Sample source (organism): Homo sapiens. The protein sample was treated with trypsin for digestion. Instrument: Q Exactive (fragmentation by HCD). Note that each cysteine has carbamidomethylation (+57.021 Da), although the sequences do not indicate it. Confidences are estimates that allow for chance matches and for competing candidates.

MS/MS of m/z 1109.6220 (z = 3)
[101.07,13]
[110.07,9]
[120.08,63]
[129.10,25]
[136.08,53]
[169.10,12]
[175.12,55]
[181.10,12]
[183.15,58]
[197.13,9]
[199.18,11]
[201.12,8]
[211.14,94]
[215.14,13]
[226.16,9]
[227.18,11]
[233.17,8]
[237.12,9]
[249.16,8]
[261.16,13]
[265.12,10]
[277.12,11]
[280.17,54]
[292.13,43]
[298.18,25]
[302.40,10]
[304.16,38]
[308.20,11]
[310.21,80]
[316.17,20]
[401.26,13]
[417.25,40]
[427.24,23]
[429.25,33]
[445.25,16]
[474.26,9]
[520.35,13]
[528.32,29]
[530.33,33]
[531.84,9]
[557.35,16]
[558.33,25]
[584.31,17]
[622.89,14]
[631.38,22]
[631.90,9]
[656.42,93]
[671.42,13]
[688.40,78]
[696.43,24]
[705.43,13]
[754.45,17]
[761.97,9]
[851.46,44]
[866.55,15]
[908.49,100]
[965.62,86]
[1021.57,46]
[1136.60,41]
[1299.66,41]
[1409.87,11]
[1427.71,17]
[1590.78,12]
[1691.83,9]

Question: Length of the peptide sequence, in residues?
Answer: The peptide is 29 residues long.

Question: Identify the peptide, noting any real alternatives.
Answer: KPAFLVPIVPLSFILTYQYDLGYGTLLER
Match confidence: 99%

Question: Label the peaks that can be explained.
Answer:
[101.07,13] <Q immonium>
[110.07,9] <?>
[120.08,63] <F immonium>
[129.10,25] <?>
[136.08,53] <Y immonium>
[169.10,12] <int(PA)>
[175.12,55] <y1>
[181.10,12] <?>
[183.15,58] <int(PI-CO)>
[197.13,9] <int(VP)>
[199.18,11] <int(IL-CO)>
[201.12,8] <int(LS)>
[211.14,94] <int(PI)>
[215.14,13] <int(LT)>
[226.16,9] <b2>
[227.18,11] <int(IL)>
[233.17,8] <int(FL-CO)>
[237.12,9] <int(TY-CO)>
[249.16,8] <?>
[261.16,13] <int(FL)>
[265.12,10] <int(TY)>
[277.12,11] <?>
[280.17,54] <b3-NH3>
[292.13,43] <int(YQ)>
[298.18,25] <int(PLS)>
[302.40,10] <?>
[304.16,38] <y2>
[308.20,11] <?>
[310.21,80] <int(LVP)>
[316.17,20] <int(PAF)>
[401.26,13] <?>
[417.25,40] <y3>
[427.24,23] <b4-NH3>
[429.25,33] <int(PAFL)>
[445.25,16] <int(PLSF)>
[474.26,9] <?>
[520.35,13] <int(PIVPL)>
[528.32,29] <int(PAFLV)>
[530.33,33] <y4>
[531.84,9] <b10^2>
[557.35,16] <b5>
[558.33,25] <int(PLSFI)>
[584.31,17] <?>
[622.89,14] <b12-H2O^2>
[631.38,22] <y5>
[631.90,9] <b12^2>
[656.42,93] <b6>
[671.42,13] <int(PLSFIL)>
[688.40,78] <y6>
[696.43,24] <b13-H2O^2>
[705.43,13] <b13^2>
[754.45,17] <?>
[761.97,9] <b14^2>
[851.46,44] <y7>
[866.55,15] <b8>
[908.49,100] <y8>
[965.62,86] <b9>
[1021.57,46] <y9>
[1136.60,41] <y10>
[1299.66,41] <y11>
[1409.87,11] <b13>
[1427.71,17] <y12>
[1590.78,12] <y13>
[1691.83,9] <y14>

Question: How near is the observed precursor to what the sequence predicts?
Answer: The deviation from the calculated m/z of 1109.6195 is +2.3 ppm.

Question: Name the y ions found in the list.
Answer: y1, y2, y3, y4, y5, y6, y7, y8, y9, y10, y11, y12, y13 and y14.

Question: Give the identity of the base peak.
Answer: The peak at m/z 908.49 comes from y8, that is, the last 8 residues (GYGTLLER), charge 1+.